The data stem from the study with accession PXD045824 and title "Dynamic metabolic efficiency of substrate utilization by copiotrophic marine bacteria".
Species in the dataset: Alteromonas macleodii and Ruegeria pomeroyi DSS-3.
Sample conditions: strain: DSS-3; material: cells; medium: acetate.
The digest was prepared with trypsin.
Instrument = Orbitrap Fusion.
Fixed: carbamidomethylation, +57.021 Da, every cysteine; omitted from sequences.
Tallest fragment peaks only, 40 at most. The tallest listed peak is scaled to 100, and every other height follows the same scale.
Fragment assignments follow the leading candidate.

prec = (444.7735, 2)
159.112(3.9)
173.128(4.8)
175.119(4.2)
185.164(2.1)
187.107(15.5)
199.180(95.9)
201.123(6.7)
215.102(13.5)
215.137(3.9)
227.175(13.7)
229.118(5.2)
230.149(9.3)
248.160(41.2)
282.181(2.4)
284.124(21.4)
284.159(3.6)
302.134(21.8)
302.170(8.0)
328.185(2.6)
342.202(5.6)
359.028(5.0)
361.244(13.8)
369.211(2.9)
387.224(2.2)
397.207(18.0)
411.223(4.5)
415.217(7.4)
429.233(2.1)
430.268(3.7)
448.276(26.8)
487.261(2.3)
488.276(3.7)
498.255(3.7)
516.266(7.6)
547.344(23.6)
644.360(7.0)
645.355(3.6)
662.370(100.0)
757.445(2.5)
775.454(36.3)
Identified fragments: 159.112 [int VS-CO], 173.128 [int SL-CO], 187.107 [int VS], 199.180 [a2], 201.123 [int SL], 215.102 [int DV], 215.137 [int LT], 227.175 [b2], 229.118 [int ID], 230.149 [y2-H2O], 248.160 [y2], 284.124 [int DVS-H2O], 284.159 [int SLT-H2O], 302.134 [int DVS], 302.170 [int SLT], 328.185 [int IDV], 342.202 [b3], 361.244 [y3], 415.217 [int IDVS], 430.268 [y4-H2O], 448.276 [y4], 547.344 [y5], 644.360 [y6-H2O], 662.370 [y6], 757.445 [y7-H2O], 775.454 [y7]
Ranked matches:
#1 IIDVSLTK (high)
Formula: C40H73N9O13; Theoretical neutral mass: 887.5328 Da; Precursor error: -0.4 ppm; Intensity explained: 89%; From protein: Malate dehydrogenase (mdh, Q5LXE1); Protein's organism: Ruegeria pomeroyi; Neutral mass: 887.532 Da